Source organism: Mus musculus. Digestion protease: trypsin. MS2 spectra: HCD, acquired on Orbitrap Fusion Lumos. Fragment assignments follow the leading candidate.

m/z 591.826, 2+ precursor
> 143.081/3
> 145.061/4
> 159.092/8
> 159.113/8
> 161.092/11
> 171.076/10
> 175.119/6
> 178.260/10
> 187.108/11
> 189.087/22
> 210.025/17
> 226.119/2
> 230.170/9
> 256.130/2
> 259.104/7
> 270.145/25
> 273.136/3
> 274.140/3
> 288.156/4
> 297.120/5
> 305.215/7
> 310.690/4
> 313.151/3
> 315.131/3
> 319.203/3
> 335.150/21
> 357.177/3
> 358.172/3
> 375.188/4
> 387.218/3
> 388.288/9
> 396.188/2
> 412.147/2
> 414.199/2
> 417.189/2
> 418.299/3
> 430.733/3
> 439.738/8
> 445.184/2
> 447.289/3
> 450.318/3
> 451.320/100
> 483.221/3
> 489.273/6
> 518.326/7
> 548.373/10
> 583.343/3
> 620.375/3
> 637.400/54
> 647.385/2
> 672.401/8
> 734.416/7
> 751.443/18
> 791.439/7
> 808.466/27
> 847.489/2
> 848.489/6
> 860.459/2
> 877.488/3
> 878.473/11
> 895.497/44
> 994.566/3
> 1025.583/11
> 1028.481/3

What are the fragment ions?
- 145.061: SG internal
- 159.092: immonium W
- 159.113: SV-CO internal
- 161.092: a(2)
- 171.076: b(2)-H2O
- 187.108: SV internal
- 189.087: b(2)
- 256.130: SVS-H2O internal
- 259.104: SGN internal
- 270.145: b(3)-H2O
- 274.140: SVS internal
- 288.156: b(3)
- 305.215: intact tag
- 357.177: b(4)-H2O
- 358.172: VSGN internal
- 375.188: b(4)
- 414.199: b(5)-H2O
- 439.738: y(5)-NH3(2+)
- 445.184: SGNW internal
- 451.320: y(1)
- 489.273: y(6)-NH3(2+)
- 620.375: y(2)-NH3
- 637.400: y(2)
- 734.416: y(3)-NH3
- 751.443: y(3)
- 791.439: y(4)-NH3
- 808.466: y(4)
- 877.488: y(5)-H2O
- 878.473: y(5)-NH3
- 895.497: y(5)
- 994.566: y(6)

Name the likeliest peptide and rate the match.
TSVSGNWK[TMTpro]
Chance of being right: 0.99

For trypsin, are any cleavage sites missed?
None present.

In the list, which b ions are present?
b2, b3 and b4.

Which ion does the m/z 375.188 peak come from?
Ion b(4) is the peak at m/z 375.188: the first 4 residues (TSVS), charge 1+.

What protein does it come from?
Synapsin-1 (Syn1, O88935), residues 329 to 336.